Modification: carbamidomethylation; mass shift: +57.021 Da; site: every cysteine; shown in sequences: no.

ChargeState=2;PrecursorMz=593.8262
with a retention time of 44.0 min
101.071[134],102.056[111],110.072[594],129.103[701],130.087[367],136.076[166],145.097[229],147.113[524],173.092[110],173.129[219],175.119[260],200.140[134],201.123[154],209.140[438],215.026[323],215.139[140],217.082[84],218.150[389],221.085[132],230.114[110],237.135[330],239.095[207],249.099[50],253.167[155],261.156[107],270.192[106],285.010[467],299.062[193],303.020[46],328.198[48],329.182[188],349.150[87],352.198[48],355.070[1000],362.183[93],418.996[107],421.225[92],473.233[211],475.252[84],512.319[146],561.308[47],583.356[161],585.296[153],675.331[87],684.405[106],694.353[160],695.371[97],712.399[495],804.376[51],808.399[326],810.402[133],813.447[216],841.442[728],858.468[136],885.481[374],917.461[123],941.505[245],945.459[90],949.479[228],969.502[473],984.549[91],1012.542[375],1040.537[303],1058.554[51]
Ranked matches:
- IRIEAEEQAK [near certain]
Modified residues: none
Monoisotopic mass: 1185.6354 Da
Intensity explained: 47%
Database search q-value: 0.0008
Neutral mass: 1185.638 Da
Matched peaks:
m/z 841.442: b(7)
m/z 129.103: y(1)-H2O
m/z 147.113: y(1)
m/z 712.399: b(6)
m/z 969.502: b(8)
m/z 218.150: y(2)
m/z 1012.542: a(9)
m/z 130.087: y(1)-NH3
m/z 1040.537: b(9)
m/z 941.505: a(8)
m/z 813.447: a(7)
m/z 329.182: y(3)-NH3
m/z 583.356: b(5)
m/z 253.167: b(2)-NH3
m/z 201.123: y(2)-NH3
m/z 512.319: b(4)
m/z 200.140: y(2)-H2O
m/z 101.071: Q immonium
m/z 917.461: y(8)
m/z 102.056: E immonium
m/z 270.192: b(2)
m/z 684.405: a(6)
m/z 695.371: b(6)-NH3
m/z 421.225: b(7)++
m/z 675.331: y(6)
m/z 475.252: y(4)
m/z 804.376: y(7)
m/z 328.198: y(3)-H2O

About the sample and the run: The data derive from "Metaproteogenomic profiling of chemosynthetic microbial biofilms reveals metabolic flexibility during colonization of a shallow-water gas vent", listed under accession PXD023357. Sample conditions: organism: microbial mat metagenome (Epsilon- and Gammaproteobacteria); material: filamentous microbial biofilm; setting: shallow-water marine gas vent, about 3 m depth; extract: total protein, Laemmli buffer and urea, in-gel trypsin digest; method: label-free nanoLC-MS/MS, C18, Q Exactive HF, data-dependent acquisition. Proteins were subjected to digestion with trypsin.